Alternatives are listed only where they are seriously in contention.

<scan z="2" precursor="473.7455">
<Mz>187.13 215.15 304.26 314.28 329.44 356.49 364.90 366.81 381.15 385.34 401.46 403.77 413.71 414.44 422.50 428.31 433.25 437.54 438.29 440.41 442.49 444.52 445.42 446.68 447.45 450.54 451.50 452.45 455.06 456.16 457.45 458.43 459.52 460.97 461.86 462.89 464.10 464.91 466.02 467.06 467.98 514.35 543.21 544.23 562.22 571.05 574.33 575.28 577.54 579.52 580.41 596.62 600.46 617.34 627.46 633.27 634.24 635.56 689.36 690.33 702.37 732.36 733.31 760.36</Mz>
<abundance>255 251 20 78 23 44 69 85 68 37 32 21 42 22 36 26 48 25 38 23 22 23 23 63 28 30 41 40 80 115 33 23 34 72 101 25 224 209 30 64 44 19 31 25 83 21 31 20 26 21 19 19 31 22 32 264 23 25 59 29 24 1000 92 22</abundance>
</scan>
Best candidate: TIVAEEER [almost certain, 99%]
Mods: none; Theoretical neutral mass: 945.4767 Da; Mass error: -0.3 ppm; Bond coverage: 5 of 7; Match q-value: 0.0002
Peak assignments: {"187.13": "a2", "215.15": "b2", "304.26": "y2", "314.28": "b3", "366.81": "y6 2+", "385.34": "b4", "433.25": "y3", "514.35": "b5", "562.22": "y4", "633.27": "y5", "634.24": "y5 13C", "732.36": "y6", "733.31": "y6 13C"}

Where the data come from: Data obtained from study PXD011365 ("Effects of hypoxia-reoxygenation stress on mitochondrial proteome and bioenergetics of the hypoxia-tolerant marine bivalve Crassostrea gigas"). Material from Magallana gigas was analysed. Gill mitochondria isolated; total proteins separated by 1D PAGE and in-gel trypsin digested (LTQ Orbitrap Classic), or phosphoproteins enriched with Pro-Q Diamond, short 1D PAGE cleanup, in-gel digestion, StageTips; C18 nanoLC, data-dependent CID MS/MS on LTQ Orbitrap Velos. Conditions of this sample: material: gill mitochondria; extract: phosphoprotein-enriched mitochondrial proteins. Protease used: trypsin. Low-resolution MS/MS; allow 0.5 m/z on fragment masses.